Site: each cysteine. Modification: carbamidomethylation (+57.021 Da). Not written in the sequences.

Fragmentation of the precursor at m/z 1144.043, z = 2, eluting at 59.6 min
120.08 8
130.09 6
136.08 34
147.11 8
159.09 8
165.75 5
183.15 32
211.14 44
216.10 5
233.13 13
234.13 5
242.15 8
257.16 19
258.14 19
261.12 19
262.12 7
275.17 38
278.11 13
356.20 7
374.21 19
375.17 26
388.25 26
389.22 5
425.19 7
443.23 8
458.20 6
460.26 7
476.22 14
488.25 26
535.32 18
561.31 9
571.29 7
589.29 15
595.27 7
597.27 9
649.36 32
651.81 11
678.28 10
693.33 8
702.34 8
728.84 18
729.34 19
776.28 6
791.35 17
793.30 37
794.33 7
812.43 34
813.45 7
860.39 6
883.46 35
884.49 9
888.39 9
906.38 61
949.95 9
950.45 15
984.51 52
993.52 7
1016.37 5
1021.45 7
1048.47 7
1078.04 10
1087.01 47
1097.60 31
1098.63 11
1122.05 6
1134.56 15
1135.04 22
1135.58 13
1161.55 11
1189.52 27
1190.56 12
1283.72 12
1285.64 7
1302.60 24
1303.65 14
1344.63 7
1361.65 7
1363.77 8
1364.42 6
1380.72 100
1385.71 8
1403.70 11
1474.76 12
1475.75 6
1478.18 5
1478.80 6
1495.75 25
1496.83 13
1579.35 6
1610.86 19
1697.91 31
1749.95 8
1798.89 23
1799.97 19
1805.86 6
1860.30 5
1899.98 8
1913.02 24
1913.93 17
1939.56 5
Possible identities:
1. LPYNTSDDPWLTAYNFLQK as its M+1 isotope [0.90]
Monoisotopic mass: 2285.1004 Da; Matched intensity: 60%; Order taken from the database: S6-D7, P9-W10
Annotation: 147.11 (y1), 275.17 (y2), 388.25 (y3), 535.32 (y4), 649.36 (y5), 812.43 (y6), 883.46 (y7), 984.51 (y8), 1097.60 (y9), 1380.72 (y11), 1495.75 (y12), 1087.01 (y18^2), 211.14 (b2), 374.21 (b3), 488.25 (b4), 589.29 (b5), 791.35 (b7), 906.38 (b8), 1189.52 (b10), 1302.60 (b11), 130.09 (y1-NH3), 257.16 (y2-H2O), 258.14 (y2-NH3), 356.20 (b3-H2O), 571.29 (b5-H2O), 183.15 (a2), 460.26 (a4), 1134.56 (precursor-H2O^2), 1135.04 (precursor-NH3^2), 216.10 (internal-NT), 233.13 (internal-PY-CO), 242.15 (internal-LQ), 261.12 (internal-PY), 262.12 (internal-NF), 278.11 (internal-YN), 375.17 (internal-PYN), 389.22 (internal-FLQ), 120.08 (immonium F), 136.08 (immonium Y), 159.09 (immonium W)

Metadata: Organism of origin: Homo sapiens. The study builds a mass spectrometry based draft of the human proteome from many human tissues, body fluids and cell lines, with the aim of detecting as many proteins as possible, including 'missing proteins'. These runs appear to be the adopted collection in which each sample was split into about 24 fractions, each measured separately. Proteins were subjected to digestion with trypsin. The peptide ions were fragmented by HCD.